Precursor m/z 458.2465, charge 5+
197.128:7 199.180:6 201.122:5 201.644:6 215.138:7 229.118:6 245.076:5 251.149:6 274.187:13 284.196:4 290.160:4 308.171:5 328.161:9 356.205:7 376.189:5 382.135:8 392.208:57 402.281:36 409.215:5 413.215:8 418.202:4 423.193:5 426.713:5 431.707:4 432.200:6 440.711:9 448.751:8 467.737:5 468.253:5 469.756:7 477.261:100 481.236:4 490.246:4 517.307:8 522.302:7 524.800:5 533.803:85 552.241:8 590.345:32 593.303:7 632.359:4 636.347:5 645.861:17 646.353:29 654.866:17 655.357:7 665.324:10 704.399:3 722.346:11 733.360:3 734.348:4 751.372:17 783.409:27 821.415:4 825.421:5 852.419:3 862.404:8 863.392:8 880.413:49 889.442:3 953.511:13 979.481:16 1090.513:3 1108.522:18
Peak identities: 197.128: int(TL-H2O), 201.122: int(EV-CO), 201.644: y3²⁺, 215.138: int(TL), 229.118: int(EV), 245.076: int(DE), 251.149: int(LH), 284.196: int(IIG), 308.171: int(GIH), 356.205: y9³⁺, 376.189: b7²⁺, 382.135: int(HED), 392.208: y6²⁺, 402.281: y3, 409.215: b4, 431.707: b8-H2O²⁺, 432.200: b8-NH3²⁺, 440.711: b8²⁺, 448.751: y7²⁺, 468.253: y8-H2O²⁺, 477.261: y8²⁺, 481.236: b9-H2O²⁺, 490.246: b9²⁺, 517.307: y4, 522.302: b5, 524.800: y9-H2O²⁺, 533.803: y9²⁺, 590.345: y10²⁺, 636.347: b6, 645.861: y11-H2O²⁺, 646.353: y5, 654.866: y11²⁺, 704.399: y12²⁺, 733.360: b7-H2O, 734.348: b7-NH3, 751.372: b7, 783.409: y6, 852.419: a8, 862.404: b8-H2O, 863.392: b8-NH3, 880.413: b8, 953.511: y8, 979.481: b9, 1090.513: b10-H2O, 1108.522: b10
Candidates:
1. GTLHLNDEVEIIGIHEDVRK - almost certain
Theoretical neutral mass: 2286.1968 Da
Mass error: -0.3 ppm
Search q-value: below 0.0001
Observed mass: 2286.196 Da

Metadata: For digestion, trypsin was used. Instrument used: Orbitrap Fusion.